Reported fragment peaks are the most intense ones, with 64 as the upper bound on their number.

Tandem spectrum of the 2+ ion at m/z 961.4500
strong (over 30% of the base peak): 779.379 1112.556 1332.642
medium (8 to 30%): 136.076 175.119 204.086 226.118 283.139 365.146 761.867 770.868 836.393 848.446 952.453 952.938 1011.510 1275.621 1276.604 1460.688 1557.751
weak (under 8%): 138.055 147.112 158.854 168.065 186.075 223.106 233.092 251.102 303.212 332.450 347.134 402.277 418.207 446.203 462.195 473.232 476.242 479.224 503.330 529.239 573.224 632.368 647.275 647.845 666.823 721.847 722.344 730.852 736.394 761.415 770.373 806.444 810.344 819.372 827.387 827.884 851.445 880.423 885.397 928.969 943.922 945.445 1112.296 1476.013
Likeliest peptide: YSNPQGYTYSEETVKR (confidence 99%)
Modified residues: none | Theoretical neutral mass: 1920.8854 Da | Precursor mass error: +0.0 ppm | Matched intensity: 85% | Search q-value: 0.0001 | Observed mass: 1920.885 Da
Identified fragments: y(1) +R (175.12), y(2) +K (303.21), y(3) +V (402.28), y(4) +T (503.33), y(5) +E (632.37), y(6) +E (761.42), y(7) +S (848.45), y(8) +Y (1011.51), y(9) +T (1112.56), y(10) +Y (1275.62), y(11) +G (1332.64), y(11)++ (666.82), y(12) +Q (1460.69), y(12)++ (730.85), y(13) +P (1557.75), y(13)++ (779.38), y(14)++ +N (836.39), b(2) +YS (251.10), b(3) +N (365.15), b(4) +P (462.20), b(6) +QG (647.28), b(7) +Y (810.34), y(12)-H2O++ (721.85), y(12)-NH3++ (722.34), y(13)-H2O++ (770.37), y(13)-NH3++ (770.87), y(14)-H2O++ (827.39), y(14)-NH3++ (827.88), b(2)-H2O (233.09), b(3)-H2O (347.13), b(5)-NH3 (573.22), a(2) (223.11), prec-H2O++ (952.45), prec-NH3++ (952.94), internal PQ (226.12), internal PQG (283.14), internal PQGY (446.20), imm(Y) (136.08)

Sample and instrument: Protease: trypsin.